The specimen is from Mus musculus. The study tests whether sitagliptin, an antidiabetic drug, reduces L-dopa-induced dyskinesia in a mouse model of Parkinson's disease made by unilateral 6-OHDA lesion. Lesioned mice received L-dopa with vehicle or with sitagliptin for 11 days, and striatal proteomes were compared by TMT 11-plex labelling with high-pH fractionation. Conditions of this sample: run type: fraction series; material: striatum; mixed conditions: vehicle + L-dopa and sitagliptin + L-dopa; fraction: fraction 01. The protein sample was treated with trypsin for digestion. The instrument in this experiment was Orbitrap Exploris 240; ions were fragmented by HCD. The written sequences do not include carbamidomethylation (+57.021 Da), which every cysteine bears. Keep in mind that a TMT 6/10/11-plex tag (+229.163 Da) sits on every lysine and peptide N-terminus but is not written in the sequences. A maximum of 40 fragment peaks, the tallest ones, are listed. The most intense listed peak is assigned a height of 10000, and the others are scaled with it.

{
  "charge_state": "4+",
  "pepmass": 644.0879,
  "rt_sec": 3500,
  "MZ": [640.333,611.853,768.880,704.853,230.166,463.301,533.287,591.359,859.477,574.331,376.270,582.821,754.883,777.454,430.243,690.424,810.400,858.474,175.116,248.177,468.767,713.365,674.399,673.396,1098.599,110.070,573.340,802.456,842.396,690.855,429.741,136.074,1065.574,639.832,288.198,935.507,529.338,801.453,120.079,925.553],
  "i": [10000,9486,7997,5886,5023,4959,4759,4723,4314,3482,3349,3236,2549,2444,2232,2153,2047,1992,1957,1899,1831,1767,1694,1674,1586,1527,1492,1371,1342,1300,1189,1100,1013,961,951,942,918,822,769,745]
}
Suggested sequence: MSMKEVDEQM[Oxidation]LSVQSK, firm
Calculated monoisotopic mass: 2572.3519 Da | Bonds covered: 12 of 15 | Taxon: Mus musculus | Measured neutral mass: 2572.322 Da
Fragment ions:
intact tag: 230.166
y(1): 376.270
y(2): 463.301
b(4)(2+): 468.767
b(5)(2+): 533.287
y(3)-17: 574.331
b(6)(2+): 582.821
y(3): 591.359
p-17(4+): 639.832
b(7)(2+): 640.333
y(4)-17: 673.396
y(4): 690.424
b(8)(2+): 704.853
y(11)(2+): 754.883
b(9)(2+): 768.880
y(5): 777.454
y(12)-18(2+): 810.400
b(10)(2+): 842.396
b(5): 1065.574